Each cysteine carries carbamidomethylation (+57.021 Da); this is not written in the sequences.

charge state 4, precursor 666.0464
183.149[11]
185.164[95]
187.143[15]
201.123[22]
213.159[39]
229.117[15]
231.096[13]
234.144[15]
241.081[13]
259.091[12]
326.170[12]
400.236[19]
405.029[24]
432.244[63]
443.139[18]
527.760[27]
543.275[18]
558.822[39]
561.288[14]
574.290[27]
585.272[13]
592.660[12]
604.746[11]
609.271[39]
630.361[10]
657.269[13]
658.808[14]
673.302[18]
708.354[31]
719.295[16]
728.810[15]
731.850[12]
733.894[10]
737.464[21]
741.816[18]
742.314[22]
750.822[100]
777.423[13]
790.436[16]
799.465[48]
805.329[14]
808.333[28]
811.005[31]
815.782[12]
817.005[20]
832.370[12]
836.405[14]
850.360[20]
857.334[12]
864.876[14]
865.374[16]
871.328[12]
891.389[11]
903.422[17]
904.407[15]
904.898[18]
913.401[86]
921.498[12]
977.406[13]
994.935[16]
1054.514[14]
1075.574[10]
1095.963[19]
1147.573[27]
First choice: IVEESDYPIDPQTWNQFEPTSK with a calcium ion in place of two protons (+37.947 Da) (unlocalised)
Probability correct: 0.90
Assigned peaks:
183.149[11] "?"
185.164[95] "a2"
187.143[15] "?"
201.123[22] "?"
213.159[39] "b2"
229.117[15] "?"
231.096[13] "?"
234.144[15] "y2"
241.081[13] "?"
259.091[12] "?"
326.170[12] "?"
400.236[19] "?"
405.029[24] "?"
432.244[63] "y4"
443.139[18] "?"
527.760[27] "?"
543.275[18] "y5-H2O"
558.822[39] "?"
561.288[14] "y5"
574.290[27] "?"
585.272[13] "?"
592.660[12] "?"
604.746[11] "?"
609.271[39] "?"
630.361[10] "?"
657.269[13] "?"
658.808[14] "?"
673.302[18] "b6"
708.354[31] "y6"
719.295[16] "?"
728.810[15] "?"
731.850[12] "y12²⁺"
733.894[10] "?"
737.464[21] "?"
741.816[18] "?"
742.314[22] "?"
750.822[100] "?"
777.423[13] "?"
790.436[16] "?"
799.465[48] "?"
805.329[14] "?"
808.333[28] "y13²⁺"
811.005[31] "?"
815.782[12] "?"
817.005[20] "?"
832.370[12] "?"
836.405[14] "y7"
850.360[20] "?"
857.334[12] "?"
864.876[14] "y14²⁺"
865.374[16] "y14²⁺ 13C"
871.328[12] "?"
891.389[11] "?"
903.422[17] "?"
904.407[15] "y15-H2O²⁺"
904.898[18] "y15-NH3²⁺"
913.401[86] "y15²⁺"
921.498[12] "?"
977.406[13] "?"
994.935[16] "y16²⁺"
1054.514[14] "?"
1075.574[10] "?"
1095.963[19] "y18²⁺"
1147.573[27] "?"

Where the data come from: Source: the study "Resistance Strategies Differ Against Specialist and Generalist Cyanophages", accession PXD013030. Experimental condition: organism: Synechococcus; treatment: cyanophage infection. Proteolysis: trypsin. Instrument: Q Exactive; fragmentation: HCD.